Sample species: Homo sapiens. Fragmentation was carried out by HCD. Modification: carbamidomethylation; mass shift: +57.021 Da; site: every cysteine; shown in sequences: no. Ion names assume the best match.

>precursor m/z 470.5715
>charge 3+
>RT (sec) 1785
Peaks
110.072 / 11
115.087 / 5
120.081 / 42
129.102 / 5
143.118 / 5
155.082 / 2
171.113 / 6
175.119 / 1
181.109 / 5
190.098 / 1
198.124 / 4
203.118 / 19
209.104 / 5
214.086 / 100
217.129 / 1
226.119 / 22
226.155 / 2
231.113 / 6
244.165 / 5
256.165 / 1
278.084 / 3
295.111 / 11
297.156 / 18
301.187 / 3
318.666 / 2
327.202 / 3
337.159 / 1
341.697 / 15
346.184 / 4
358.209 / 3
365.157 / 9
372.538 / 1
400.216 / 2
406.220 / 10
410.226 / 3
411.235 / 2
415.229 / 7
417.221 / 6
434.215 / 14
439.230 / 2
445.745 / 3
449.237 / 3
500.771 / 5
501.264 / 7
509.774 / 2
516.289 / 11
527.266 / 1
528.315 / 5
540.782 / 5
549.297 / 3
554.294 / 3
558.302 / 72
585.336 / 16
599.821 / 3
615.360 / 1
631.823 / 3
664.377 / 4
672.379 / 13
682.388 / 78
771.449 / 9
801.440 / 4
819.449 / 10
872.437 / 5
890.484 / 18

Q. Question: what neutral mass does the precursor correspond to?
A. The calculation (m/z − 1.00728) × 3 returns 1408.693 Da.

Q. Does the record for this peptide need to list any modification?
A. Yes, the peptide has oxidation on M2.

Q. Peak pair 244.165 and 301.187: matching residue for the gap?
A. The interval measures 57.022 and matches glycine (G), residue mass 57.021.

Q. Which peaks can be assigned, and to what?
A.
m/z 244.17: y2
m/z 301.19: y3
m/z 358.21: y4
m/z 415.23: y5
m/z 528.32: y6
m/z 585.34: y7
m/z 682.39: y8
m/z 341.70: y8^2+
m/z 819.45: y9
m/z 410.23: y9^2+
m/z 890.48: y10
m/z 445.75: y10^2+
m/z 509.77: y11^2+
m/z 558.30: y12^2+
m/z 372.54: y12^3+
m/z 631.82: y13^2+
m/z 295.11: b2
m/z 129.10: y1-18
m/z 226.16: y2-18
m/z 501.26: y11-17^2+
m/z 599.82: y13-64^2+
m/z 231.11: b2-64
m/z 449.24: parent-64^3+
m/z 143.12: internal GL-28
m/z 155.08: internal PG
m/z 171.11: internal GL
m/z 181.11: internal AH-28
m/z 198.12: internal PQ-28
m/z 209.10: internal AH
m/z 226.12: internal PQ
m/z 297.16: internal PQA
m/z 337.16: internal QAH
m/z 434.22: internal PQAH
m/z 439.23: internal PGLGGG
m/z 110.07: H immonium
m/z 120.08: F immonium

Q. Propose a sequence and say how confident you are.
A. FM(ox)PQAHPGLGGGPK
Confidence: near certain